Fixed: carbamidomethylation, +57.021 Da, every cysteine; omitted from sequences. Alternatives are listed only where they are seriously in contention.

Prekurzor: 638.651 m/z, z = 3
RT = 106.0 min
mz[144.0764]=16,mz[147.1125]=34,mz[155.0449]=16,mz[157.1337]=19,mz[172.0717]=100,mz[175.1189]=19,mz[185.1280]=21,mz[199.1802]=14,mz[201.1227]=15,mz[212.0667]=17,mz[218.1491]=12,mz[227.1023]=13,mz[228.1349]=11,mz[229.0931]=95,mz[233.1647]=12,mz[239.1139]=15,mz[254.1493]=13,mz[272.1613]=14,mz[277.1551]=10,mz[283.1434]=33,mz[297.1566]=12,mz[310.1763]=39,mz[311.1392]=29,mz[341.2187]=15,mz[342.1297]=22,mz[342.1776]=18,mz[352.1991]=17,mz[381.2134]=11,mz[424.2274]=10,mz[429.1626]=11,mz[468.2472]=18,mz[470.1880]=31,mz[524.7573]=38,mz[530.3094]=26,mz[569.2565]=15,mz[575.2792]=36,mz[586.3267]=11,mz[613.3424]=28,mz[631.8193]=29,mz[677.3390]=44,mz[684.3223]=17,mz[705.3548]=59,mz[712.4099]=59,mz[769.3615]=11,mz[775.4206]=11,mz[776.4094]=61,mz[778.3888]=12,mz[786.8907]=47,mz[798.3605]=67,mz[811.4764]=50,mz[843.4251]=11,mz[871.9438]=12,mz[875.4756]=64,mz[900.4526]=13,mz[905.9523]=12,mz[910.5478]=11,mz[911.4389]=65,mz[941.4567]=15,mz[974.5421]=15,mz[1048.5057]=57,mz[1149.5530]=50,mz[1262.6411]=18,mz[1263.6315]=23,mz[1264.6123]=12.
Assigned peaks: 144.0764 a2, 147.1125 y1, 155.0449 b2-17, 172.0717 b2, 212.0667 b3-17, 228.1349 int IN, 229.0931 b3, 239.1139 int TH, 277.1551 int LY, 283.1434 int YF-28, 310.1763 y2, 311.1392 int YF, 342.1776 b4, 352.1991 int LTH, 381.2134 y3, 468.2472 y4, 524.7573 y9^2, 575.2792 y10^2, 631.8193 y11^2, 684.3223 y6, 705.3548 y12^2, 786.8907 y13^2, 798.3605 y7, 843.4251 y14^2, 871.9438 y15^2, 900.4526 y16^2, 911.4389 y8, 1048.5057 y9, 1149.5530 y10, 1262.6411 y11
Proposed peptides:
1. NGGLYFLTHINSESAYK 0.99
Chemical formula: C87H128N22O27
Monoisotopic mass: 1912.9319 Da
Share of listed intensity explained: 58%
Backbone bonds with an ion: 15 of 16
Protein match: Lipoprotein (Bd0735, Q6MPV5)
Residues: 197-213
Order taken from the database: S12-E13
Another precursor seems to contribute: IASLSPEDQVVVM(+15.99)QNLR, 3+, precursor 639.00. Ions: 175.1189 y1, 185.1280 b2, 272.1613 b3, 677.3390 y5, 776.4094 y6, 875.4756 y7, 941.4567 b9, 974.5421 y8

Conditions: Conditions of this sample: organism: Bdellovibrio bacteriovorus; material: cells; extract: whole cell extract; method: Q Exactive, HCD, 120 min gradient. Enzyme used for proteolysis: trypsin. Fragmentation = HCD.